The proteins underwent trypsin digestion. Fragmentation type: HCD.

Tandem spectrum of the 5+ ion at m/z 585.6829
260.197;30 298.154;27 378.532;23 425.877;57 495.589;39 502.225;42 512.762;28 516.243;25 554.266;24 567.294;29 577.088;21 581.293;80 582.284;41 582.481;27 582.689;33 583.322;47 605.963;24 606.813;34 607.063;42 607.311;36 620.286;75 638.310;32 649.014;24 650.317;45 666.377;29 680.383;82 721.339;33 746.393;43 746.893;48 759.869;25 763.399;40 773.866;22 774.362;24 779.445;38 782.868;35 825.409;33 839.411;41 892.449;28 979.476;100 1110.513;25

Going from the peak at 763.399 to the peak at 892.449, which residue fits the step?
The spacing comes out at 129.050. That corresponds to glutamate (E), residue mass 129.043.

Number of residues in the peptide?
Peptide length = 25 residues.

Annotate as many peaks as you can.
[(260.197, "y2"), (650.317, "y5"), (763.399, "y6"), (892.449, "y7"), (979.476, "y8"), (1110.513, "y9"), (759.869, "y13²⁺"), (512.762, "b9²⁺"), (581.293, "b10²⁺"), (638.310, "b11²⁺"), (425.877, "b11³⁺"), (782.868, "b14²⁺"), (839.411, "b15²⁺"), (721.339, "b19³⁺"), (773.866, "b14-H2O²⁺"), (774.362, "b14-NH3²⁺"), (582.284, "prec-NH3⁵⁺"), (582.481, "prec-NH3⁵⁺ M+1")]

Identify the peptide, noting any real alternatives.
1. [-17.0265]-QASRLREEAHNMGTIHMSEIC[+57.0215]TELK	firm